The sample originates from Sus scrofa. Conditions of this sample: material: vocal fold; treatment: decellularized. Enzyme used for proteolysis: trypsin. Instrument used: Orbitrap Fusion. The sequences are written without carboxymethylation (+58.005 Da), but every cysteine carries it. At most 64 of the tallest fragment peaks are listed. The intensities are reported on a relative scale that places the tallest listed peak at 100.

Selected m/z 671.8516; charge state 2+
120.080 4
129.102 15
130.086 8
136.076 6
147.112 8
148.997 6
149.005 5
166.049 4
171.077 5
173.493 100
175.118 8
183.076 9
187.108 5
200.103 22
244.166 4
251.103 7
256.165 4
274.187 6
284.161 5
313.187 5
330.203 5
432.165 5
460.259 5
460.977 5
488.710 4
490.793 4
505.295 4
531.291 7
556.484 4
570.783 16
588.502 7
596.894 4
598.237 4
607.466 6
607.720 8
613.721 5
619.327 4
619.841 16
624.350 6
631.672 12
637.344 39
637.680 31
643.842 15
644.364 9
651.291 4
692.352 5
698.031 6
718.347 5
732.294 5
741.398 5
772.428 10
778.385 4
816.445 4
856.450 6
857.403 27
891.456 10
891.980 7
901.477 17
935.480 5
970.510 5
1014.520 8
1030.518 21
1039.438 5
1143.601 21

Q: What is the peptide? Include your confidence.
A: AQLEEQLQEVR (0.99)

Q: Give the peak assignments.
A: 200.103 is b2; 1030.518 is y8; 1143.601 is y9; 901.477 is y7; 772.428 is y6; 644.364 is y5; 183.076 is b2-17; 175.118 is y1; 531.291 is y4; 274.187 is y2; 313.187 is b3

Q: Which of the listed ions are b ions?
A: b2 and b3.